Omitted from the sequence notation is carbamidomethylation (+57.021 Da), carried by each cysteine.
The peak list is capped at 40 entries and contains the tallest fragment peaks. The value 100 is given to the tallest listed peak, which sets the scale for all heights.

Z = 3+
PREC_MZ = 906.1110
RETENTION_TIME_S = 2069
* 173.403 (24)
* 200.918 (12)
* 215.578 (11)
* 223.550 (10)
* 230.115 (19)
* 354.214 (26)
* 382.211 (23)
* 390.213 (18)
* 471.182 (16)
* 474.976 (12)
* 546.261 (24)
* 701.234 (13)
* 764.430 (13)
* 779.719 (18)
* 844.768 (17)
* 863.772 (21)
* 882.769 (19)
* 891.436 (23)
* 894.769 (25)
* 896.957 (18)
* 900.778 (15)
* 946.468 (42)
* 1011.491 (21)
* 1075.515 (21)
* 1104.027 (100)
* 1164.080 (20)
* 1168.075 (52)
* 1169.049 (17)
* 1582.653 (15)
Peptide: AGGPVKGEEPYAQLIDDVTRDDQSR
Chance of being right: 90%
Molecular formula: C114H182N34O43 | Bonds covered: 6 of 24 | Measured neutral mass: 2715.311 Da | Order taken from the database: A1-V5, P10-D16, D17-D22, Q23-R25
Assignments:
1104.03  y19 2+
1168.08  y20 2+
946.47  y16 2+
354.21  a5
546.26  y9 2+
382.21  b5
1075.52  y18 2+
1164.08  b22 2+
390.21  y3

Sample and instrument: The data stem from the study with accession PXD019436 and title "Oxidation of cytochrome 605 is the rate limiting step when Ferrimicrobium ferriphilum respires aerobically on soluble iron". Taxon: Ferrimicrobium acidiphilum DSM 19497. Conditions of this sample: strain: DSM 19497; material: cells. enzyme=trypsin. Fragmentation was carried out by HCD, with Orbitrap Fusion as the instrument.